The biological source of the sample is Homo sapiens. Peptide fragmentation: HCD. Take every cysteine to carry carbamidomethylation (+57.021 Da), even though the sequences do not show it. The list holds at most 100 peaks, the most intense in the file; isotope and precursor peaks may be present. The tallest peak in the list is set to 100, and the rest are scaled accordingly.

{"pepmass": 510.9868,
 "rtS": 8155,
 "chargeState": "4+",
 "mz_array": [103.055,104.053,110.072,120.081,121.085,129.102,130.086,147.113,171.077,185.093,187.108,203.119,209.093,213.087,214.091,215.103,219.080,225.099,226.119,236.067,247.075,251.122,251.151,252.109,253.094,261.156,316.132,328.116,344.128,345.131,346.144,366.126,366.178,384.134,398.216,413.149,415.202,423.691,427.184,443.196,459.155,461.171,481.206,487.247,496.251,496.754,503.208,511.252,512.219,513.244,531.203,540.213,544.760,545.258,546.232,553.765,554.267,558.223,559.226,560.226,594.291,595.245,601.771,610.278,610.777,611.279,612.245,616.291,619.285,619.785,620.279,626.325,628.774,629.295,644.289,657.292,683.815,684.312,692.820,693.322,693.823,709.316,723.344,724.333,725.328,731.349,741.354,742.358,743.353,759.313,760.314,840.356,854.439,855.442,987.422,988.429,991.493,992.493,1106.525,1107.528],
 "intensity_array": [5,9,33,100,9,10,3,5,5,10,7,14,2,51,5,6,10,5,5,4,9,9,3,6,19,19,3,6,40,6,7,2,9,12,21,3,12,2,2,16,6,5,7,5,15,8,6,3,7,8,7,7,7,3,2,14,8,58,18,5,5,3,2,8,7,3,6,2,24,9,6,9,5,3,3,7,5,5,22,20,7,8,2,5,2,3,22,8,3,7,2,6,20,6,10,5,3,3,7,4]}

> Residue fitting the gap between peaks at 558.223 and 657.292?
Gap: 99.069 | Match: valine (V) | Residue mass: 99.068

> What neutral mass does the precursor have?
Using (m/z − 1.00728) × 4, the mass is 2039.918 Da.

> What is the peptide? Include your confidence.
  PDMVDVFMDHLDIDHNK (confident)

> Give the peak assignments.
immonium M 104.053; immonium H 110.072; immonium F 120.081; immonium F iso1 121.085; y1-18 129.102; y1-17 130.086; y1 147.113; a2 185.093; int VD-28 187.108; b2 213.087; b2 iso1 214.091; int VD 215.103; int DM-28 219.080; int DH-28 225.099; int DM 247.075; int HL 251.151; int HN 252.109; int DH 253.094; y2 261.156; a3 316.132; b3 344.128; b3 iso1 345.131; int DMV 346.144; int DHL 366.178; int MDH 384.134; y3 398.216; a4 415.202; b4 443.196; int DMVD 461.171; int DHLD 481.206; y8-18^2 487.247; y8^2 496.251; y8^2 iso1 496.754; y4 513.244; int FMDH 531.203; b5-18 540.213; y9-18^2 544.760; y9-18^2 iso1 545.258; y9^2 553.765; y9^2 iso1 554.267; b5 558.223; b5 iso1 559.226; b5 iso2 560.226; y15^3 610.278; y10^2 619.285; y10^2 iso1 619.785; y5 626.325; a6 629.295; b6 657.292; y11-18^2 683.815; y11-18^2 iso1 684.312; y11^2 692.820; y11^2 iso1 693.322; y11^2 iso2 693.823; y6-18 723.344; y6-17 724.333; y6 741.354; y6 iso1 742.358; y7 854.439; y7 iso1 855.442; y8 991.493; y8 iso1 992.493; y9 1106.525; y9 iso1 1107.528